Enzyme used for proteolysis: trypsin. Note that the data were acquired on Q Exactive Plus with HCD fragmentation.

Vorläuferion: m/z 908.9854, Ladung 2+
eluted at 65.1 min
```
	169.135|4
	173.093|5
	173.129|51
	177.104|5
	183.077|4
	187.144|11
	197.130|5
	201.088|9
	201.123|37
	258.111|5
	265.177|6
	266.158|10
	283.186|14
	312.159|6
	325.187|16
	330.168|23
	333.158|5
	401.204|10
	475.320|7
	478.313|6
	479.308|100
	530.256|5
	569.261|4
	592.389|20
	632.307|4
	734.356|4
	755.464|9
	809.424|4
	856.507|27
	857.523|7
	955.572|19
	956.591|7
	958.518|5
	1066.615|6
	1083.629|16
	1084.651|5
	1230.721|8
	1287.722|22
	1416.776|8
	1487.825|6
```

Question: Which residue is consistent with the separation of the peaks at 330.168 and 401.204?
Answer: Peak-to-peak difference 71.036; matches alanine (A), residue mass 71.037.

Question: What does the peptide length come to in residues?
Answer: 16 residues in total.

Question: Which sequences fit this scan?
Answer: SLEAEGFQVTYLPVQK(+8)
Probability correct: 99%

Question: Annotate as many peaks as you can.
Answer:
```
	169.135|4 [internal PV-CO]
	173.093|5 [internal EA-CO]
	173.129|51 [a2]
	177.104|5 [?]
	183.077|4 [internal EA-H2O]
	187.144|11 [?]
	197.130|5 [internal PV]
	201.088|9 [internal EA]
	201.123|37 [b2]
	258.111|5 [internal AEG]
	265.177|6 [y2-H2O]
	266.158|10 [y2-NH3]
	283.186|14 [y2]
	312.159|6 [b3-H2O]
	325.187|16 [internal PVQ]
	330.168|23 [b3]
	333.158|5 [internal GFQ]
	401.204|10 [b4]
	475.320|7 [?]
	478.313|6 [?]
	479.308|100 [y4]
	530.256|5 [?]
	569.261|4 [b6-H2O]
	592.389|20 [y5]
	632.307|4 [?]
	734.356|4 [?]
	755.464|9 [y6]
	809.424|4 [?]
	856.507|27 [y7]
	857.523|7 [?]
	955.572|19 [y8]
	956.591|7 [?]
	958.518|5 [?]
	1066.615|6 [y9-NH3]
	1083.629|16 [y9]
	1084.651|5 [?]
	1230.721|8 [y10]
	1287.722|22 [y11]
	1416.776|8 [y12]
	1487.825|6 [y13]
```